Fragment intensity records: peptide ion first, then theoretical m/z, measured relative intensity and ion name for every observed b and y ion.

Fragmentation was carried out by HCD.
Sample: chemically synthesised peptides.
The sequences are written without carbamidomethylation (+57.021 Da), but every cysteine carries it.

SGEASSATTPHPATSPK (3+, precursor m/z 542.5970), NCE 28
Mz 145.061 rel 3178 annotation b(2)
Mz 147.113 rel 94 annotation y(1)
Mz 244.166 rel 712 annotation y(2)
Mz 274.103 rel 5317 annotation b(3)
Mz 331.198 rel 350 annotation y(3)
Mz 345.140 rel 2440 annotation b(4)
Mz 369.201 rel 577 annotation y(7)^2+
Mz 417.727 rel 1672 annotation y(8)^2+
Mz 432.173 rel 693 annotation b(5)
Mz 432.245 rel 127 annotation y(4)
Mz 468.251 rel 1193 annotation y(9)^2+
Mz 513.728 rel 116 annotation b(11)^2+
Mz 518.775 rel 2333 annotation y(10)^2+
Mz 554.293 rel 2866 annotation y(11)^2+
Mz 597.809 rel 5722 annotation y(12)^2+
Mz 600.335 rel 1820 annotation y(6)
Mz 641.325 rel 9999 annotation y(13)^2+
Mz 676.844 rel 8285 annotation y(14)^2+
Mz 737.394 rel 289 annotation y(7)
Mz 741.365 rel 1318 annotation y(15)^2+
Mz 769.876 rel 547 annotation y(16)^2+
Mz 834.447 rel 3525 annotation y(8)
Mz 935.495 rel 760 annotation y(9)
Mz 1036.542 rel 672 annotation y(10)

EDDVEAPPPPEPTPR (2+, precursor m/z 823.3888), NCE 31
Mz 175.119 rel 89 annotation y(1)
Mz 245.077 rel 123 annotation b(2)
Mz 272.172 rel 110 annotation y(2)
Mz 360.104 rel 1261 annotation b(3)
Mz 373.219 rel 29 annotation y(3)
Mz 397.214 rel 1346 annotation y(7)^2+
Mz 445.740 rel 1025 annotation y(8)^2+
Mz 459.172 rel 737 annotation b(4)
Mz 470.272 rel 668 annotation y(4)
Mz 494.267 rel 5234 annotation y(9)^2+
Mz 529.785 rel 84 annotation y(10)^2+
Mz 588.215 rel 481 annotation b(5)
Mz 659.252 rel 826 annotation b(6)
Mz 696.367 rel 365 annotation y(6)
Mz 756.305 rel 171 annotation b(7)
Mz 793.420 rel 1016 annotation y(7)
Mz 853.357 rel 38 annotation b(8)
Mz 890.473 rel 1870 annotation y(8)
Mz 987.526 rel 9999 annotation y(9)
Mz 1058.563 rel 1583 annotation y(10)
Mz 1187.605 rel 885 annotation y(11)

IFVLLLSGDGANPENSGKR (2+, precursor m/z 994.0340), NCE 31
Mz 175.119 rel 1816 annotation y(1)
Mz 261.160 rel 6459 annotation b(2)
Mz 360.228 rel 9999 annotation b(3)
Mz 360.235 rel 9999 annotation y(3)
Mz 447.267 rel 1094 annotation y(4)
Mz 473.312 rel 7421 annotation b(4)
Mz 561.310 rel 948 annotation y(5)
Mz 586.396 rel 4655 annotation b(5)
Mz 699.480 rel 861 annotation b(6)
Mz 701.339 rel 870 annotation y(14)^2+
Mz 757.882 rel 801 annotation y(15)^2+
Mz 787.406 rel 4553 annotation y(7)
Mz 814.424 rel 1008 annotation y(16)^2+
Mz 863.958 rel 684 annotation y(17)^2+
Mz 901.449 rel 2038 annotation y(8)
Mz 972.486 rel 881 annotation y(9)
Mz 1029.507 rel 5122 annotation y(10)
Mz 1144.534 rel 1561 annotation y(11)
Mz 1201.556 rel 5229 annotation y(12)
Mz 1288.588 rel 9345 annotation y(13)
Mz 1401.672 rel 6362 annotation y(14)
Mz 1514.756 rel 2763 annotation y(15)
Mz 1627.833 rel 515 annotation b(16)
Mz 1627.840 rel 515 annotation y(16)

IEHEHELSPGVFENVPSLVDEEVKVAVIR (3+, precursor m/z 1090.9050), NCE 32
Mz 175.119 rel 737 annotation y(1)
Mz 288.203 rel 261 annotation y(2)
Mz 380.193 rel 797 annotation b(3)
Mz 387.271 rel 316 annotation y(3)
Mz 458.309 rel 1144 annotation y(4)
Mz 488.230 rel 258 annotation b(8)^2+
Mz 509.235 rel 946 annotation b(4)
Mz 521.816 rel 270 annotation y(9)^2+
Mz 557.377 rel 880 annotation y(5)
Mz 565.267 rel 1941 annotation b(10)^2+
Mz 579.330 rel 377 annotation y(10)^2+
Mz 614.801 rel 2871 annotation b(11)^2+
Mz 628.864 rel 495 annotation y(11)^2+
Mz 646.294 rel 1093 annotation b(5)
Mz 688.336 rel 1854 annotation b(12)^2+
Mz 728.922 rel 490 annotation y(13)^2+
Mz 752.857 rel 2242 annotation b(13)^2+
Mz 775.337 rel 1835 annotation b(6)
Mz 777.448 rel 6210 annotation y(14)^2+
Mz 784.540 rel 1005 annotation y(7)
Mz 809.878 rel 2500 annotation b(14)^2+
Mz 826.983 rel 412 annotation y(15)^2+
Mz 859.413 rel 2113 annotation b(15)^2+
Mz 888.421 rel 2473 annotation b(7)
Mz 913.583 rel 644 annotation y(8)
Mz 975.453 rel 3886 annotation b(8)
Mz 1042.625 rel 1351 annotation y(9)
Mz 1129.527 rel 1030 annotation b(10)
Mz 1148.631 rel 410 annotation y(21)^2+
Mz 1157.652 rel 2353 annotation y(10)
Mz 1192.147 rel 186 annotation y(22)^2+
Mz 1228.596 rel 2534 annotation b(11)
Mz 1256.721 rel 2145 annotation y(11)
Mz 1369.805 rel 507 annotation y(12)
Mz 1375.664 rel 537 annotation b(12)
Mz 1381.740 rel 176 annotation y(25)^2+
Mz 1456.837 rel 817 annotation y(13)
Mz 1504.707 rel 373 annotation b(13)
Mz 1553.890 rel 9999 annotation y(14)
Mz 1618.750 rel 630 annotation b(14)
Mz 1652.958 rel 228 annotation y(15)
Mz 1717.818 rel 1139 annotation b(15)
Mz 1767.001 rel 213 annotation y(16)